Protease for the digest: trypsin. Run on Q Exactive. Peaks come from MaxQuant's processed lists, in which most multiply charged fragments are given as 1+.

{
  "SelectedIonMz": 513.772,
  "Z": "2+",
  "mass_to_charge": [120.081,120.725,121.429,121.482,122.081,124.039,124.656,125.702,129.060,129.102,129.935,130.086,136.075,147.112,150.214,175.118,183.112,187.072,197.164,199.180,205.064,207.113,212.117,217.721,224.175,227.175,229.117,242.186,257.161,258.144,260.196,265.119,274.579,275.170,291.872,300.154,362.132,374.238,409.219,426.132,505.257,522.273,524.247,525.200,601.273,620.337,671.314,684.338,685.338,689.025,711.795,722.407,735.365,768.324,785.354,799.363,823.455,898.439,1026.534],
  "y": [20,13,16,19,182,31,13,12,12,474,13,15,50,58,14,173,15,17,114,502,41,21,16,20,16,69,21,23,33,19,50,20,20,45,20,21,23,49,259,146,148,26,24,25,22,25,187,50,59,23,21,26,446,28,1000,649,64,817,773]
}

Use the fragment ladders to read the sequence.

With m/z 513.772 and charge 2+, the precursor has a neutral mass of 1025.529 Da.

From a start of water plus a proton (19.018), the y ions read from the C-terminal end:
y1 175.118: +156.100 = R
y3 409.219: +234.101 = a gap that could be A + Y, or F + S, or H + P
y4 524.247: +115.028 = D
y5 671.314: +147.067 = F
y6 785.354: +114.040 = N
y7 898.439: +113.085 = L/I
Interval from the last y ion to the full peptide (MH+): 128.10 = K

That gives KLNFD<234.101>R; these steps do not settle the rest. Each L may be isoleucine.

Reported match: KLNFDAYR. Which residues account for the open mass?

- AY: calculated 234.100, observed 234.101
The whole peptide comes to 1025.529 Da, against 1025.529 measured.

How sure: high
Fragment ions:
785.354	y6
898.439	y7
1026.534	parent
409.219	y3
671.314	y5
175.118	y1
505.257	parent-NH3^2+
136.075	imm(Y)
768.324	y6-NH3
524.247	y4
242.186	b2
120.081	imm(F)
224.175	b2-H2O